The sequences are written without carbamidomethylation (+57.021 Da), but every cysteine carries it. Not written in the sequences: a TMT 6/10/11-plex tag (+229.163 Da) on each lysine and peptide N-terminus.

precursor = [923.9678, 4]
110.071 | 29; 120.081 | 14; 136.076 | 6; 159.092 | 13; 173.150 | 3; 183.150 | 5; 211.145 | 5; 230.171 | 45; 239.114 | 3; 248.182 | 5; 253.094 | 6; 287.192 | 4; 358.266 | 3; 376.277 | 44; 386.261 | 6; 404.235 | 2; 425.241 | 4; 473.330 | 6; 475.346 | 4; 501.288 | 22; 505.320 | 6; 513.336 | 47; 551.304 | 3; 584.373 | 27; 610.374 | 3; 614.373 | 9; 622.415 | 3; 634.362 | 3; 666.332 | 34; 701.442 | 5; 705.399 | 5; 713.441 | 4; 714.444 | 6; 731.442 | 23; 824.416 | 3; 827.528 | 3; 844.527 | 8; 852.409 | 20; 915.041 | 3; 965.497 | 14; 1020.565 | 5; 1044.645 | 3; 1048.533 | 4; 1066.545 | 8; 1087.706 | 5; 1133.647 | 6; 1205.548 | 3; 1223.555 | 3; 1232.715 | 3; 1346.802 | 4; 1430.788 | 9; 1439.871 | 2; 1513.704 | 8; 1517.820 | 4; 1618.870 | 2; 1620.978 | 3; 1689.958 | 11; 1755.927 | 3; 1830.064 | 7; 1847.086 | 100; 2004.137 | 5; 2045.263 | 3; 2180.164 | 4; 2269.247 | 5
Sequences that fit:
1. SSFDWLTGSSTDPLVDHTSPSSDSLLFAHK [99%]
Modifications: only the fixed ones
Elemental formula: C159[13C]8H252N38[15N]2O54
Error: +0.3 ppm
Matched intensity: 60%
Cleavages seen: 17 of 29
Organism: Homo sapiens
Precursor neutral mass: 3691.842 Da
Annotated peaks: [(110.071, "immonium H"), (120.081, "immonium F"), (159.092, "immonium W"), (183.150, "int PL-CO"), (211.145, "int PL"), (230.171, "whole tag"), (239.114, "int HT"), (253.094, "int DH"), (358.266, "y1-H2O"), (376.277, "y1"), (404.235, "b2"), (425.241, "int DPLV"), (513.336, "y2"), (551.304, "b3"), (584.373, "y3"), (666.332, "b4"), (731.442, "y4"), (824.416, "a5"), (844.527, "y5"), (852.409, "b5"), (965.497, "b6"), (1044.645, "y7"), (1048.533, "b7-H2O"), (1066.545, "b7"), (1430.788, "y11"), (1513.704, "b12"), (1517.820, "y12"), (1618.870, "y13"), (1755.927, "y14"), (2180.164, "y18")]

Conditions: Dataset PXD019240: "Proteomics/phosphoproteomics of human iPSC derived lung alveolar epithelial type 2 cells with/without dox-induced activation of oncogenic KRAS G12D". Organism: Homo sapiens. Sample conditions: strain: iPSC line with NKX2-1 GFP and SFTPC tdTomato reporters; material: iPSC-derived alveolar epithelial type 2 cells; genotype: doxycycline-inducible KRAS G12D in AAVS1; extract: whole proteome; tmt mix: doxycycline vs vehicle. The enzyme used for digestion was trypsin. The instrument was Q Exactive HF-X. Charge deconvolution was applied to those fragments whose charge was readable.